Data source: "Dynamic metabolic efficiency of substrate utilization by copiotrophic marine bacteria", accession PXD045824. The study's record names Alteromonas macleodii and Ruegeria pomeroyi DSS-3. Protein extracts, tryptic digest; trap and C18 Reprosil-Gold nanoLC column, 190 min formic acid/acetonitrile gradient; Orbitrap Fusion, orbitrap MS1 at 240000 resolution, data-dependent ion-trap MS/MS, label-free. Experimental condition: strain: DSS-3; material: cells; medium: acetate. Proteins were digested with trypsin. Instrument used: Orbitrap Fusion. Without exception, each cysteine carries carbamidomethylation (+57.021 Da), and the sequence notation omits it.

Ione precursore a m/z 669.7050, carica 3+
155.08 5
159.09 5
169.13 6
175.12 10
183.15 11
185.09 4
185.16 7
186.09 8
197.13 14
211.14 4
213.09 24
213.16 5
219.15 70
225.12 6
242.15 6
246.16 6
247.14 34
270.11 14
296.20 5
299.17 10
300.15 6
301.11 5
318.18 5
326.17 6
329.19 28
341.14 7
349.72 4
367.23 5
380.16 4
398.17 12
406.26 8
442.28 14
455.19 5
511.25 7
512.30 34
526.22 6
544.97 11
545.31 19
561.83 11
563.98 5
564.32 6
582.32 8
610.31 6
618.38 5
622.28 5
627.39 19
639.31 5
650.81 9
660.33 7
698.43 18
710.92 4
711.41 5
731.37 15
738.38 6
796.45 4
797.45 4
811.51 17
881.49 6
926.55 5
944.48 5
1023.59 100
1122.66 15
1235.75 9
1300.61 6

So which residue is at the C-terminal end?
R, arginine.

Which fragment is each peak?
1023.59 is y10; 219.15 is a2; 512.30 is y10^2; 247.14 is b2; 329.19 is y3; 213.09 is int PD; 627.39 is y6; 698.43 is y7; 811.51 is y8; 1122.66 is y11; 442.28 is y4; 270.11 is int GPD; 197.13 is int VP; 398.17 is int PDGQ; 561.83 is y11^2; 183.15 is int LP-CO; 299.17 is int GQL; 175.12 is y1; 1235.75 is y12; 406.26 is y8^2; 582.32 is int PDIAGK; 186.09 is int GQ; 511.25 is int PDGQL; 341.14 is int AGPD; 185.16 is int LV-CO; 326.17 is int PDI; 564.32 is y17^3 isotope; 169.13 is int VP-CO; 242.15 is int QL; 711.41 is y14^2 isotope; 155.08 is int GP; 213.16 is int LV; 926.55 is y9; 618.38 is y12^2; 318.18 is b3; 301.11 is int DGQ; 563.98 is y17^3; 349.72 is y7^2; 211.14 is int LP; 185.09 is int PD-CO; 710.92 is y14^2

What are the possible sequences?
FVAGPDGQLVPDIAGKLPGR
How sure: very high, 99%
Probable co-eluting peptide: ELGIPVVPGSDGGVADVAEAR, charge 3, m/z 670.02; its peaks: 246.16 is y2; 545.31 is y5; 660.33 is y6; 731.37 is y7; 944.48 is y10; 1300.61 is y14